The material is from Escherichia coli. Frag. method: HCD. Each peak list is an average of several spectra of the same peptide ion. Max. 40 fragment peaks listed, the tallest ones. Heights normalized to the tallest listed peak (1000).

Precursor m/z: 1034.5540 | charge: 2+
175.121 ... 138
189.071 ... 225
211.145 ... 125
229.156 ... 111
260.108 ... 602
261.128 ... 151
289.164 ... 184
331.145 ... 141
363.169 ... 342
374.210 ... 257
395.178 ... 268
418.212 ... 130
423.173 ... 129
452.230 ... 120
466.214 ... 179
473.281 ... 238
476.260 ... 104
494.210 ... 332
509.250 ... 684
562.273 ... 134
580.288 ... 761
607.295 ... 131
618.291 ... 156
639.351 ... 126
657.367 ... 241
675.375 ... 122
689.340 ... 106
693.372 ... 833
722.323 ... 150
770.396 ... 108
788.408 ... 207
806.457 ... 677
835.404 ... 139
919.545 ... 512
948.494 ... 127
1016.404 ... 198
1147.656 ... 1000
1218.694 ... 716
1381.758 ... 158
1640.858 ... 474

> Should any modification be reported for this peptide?
No reportable modification.

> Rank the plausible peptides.
LASRMGAYAIDLLLAGYGGR
Reliability: 99%

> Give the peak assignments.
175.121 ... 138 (y1)
189.071 ... 225 (int MG)
211.145 ... 125 (unknown)
229.156 ... 111 (unknown)
260.108 ... 602 (int MGA)
261.128 ... 151 (unknown)
289.164 ... 184 (y3)
331.145 ... 141 (unknown)
363.169 ... 342 (int GAYA)
374.210 ... 257 (unknown)
395.178 ... 268 (unknown)
418.212 ... 130 (unknown)
423.173 ... 129 (int MGAY)
452.230 ... 120 (y4)
466.214 ... 179 (unknown)
473.281 ... 238 (unknown)
476.260 ... 104 (unknown)
494.210 ... 332 (unknown)
509.250 ... 684 (y5)
562.273 ... 134 (unknown)
580.288 ... 761 (y6)
607.295 ... 131 (unknown)
618.291 ... 156 (unknown)
639.351 ... 126 (unknown)
657.367 ... 241 (unknown)
675.375 ... 122 (unknown)
689.340 ... 106 (unknown)
693.372 ... 833 (y7)
722.323 ... 150 (unknown)
770.396 ... 108 (unknown)
788.408 ... 207 (unknown)
806.457 ... 677 (y8)
835.404 ... 139 (unknown)
919.545 ... 512 (y9)
948.494 ... 127 (unknown)
1016.404 ... 198 (unknown)
1147.656 ... 1000 (y11)
1218.694 ... 716 (y12)
1381.758 ... 158 (y13)
1640.858 ... 474 (y16)

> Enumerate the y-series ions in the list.
y1, y3, y4, y5, y6, y7, y8, y9, y11, y12, y13 and y16.

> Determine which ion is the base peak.
Assignment for m/z 1147.656: y11, i.e. the last 11 residues (IDLLLAGYGGR), charge 1+.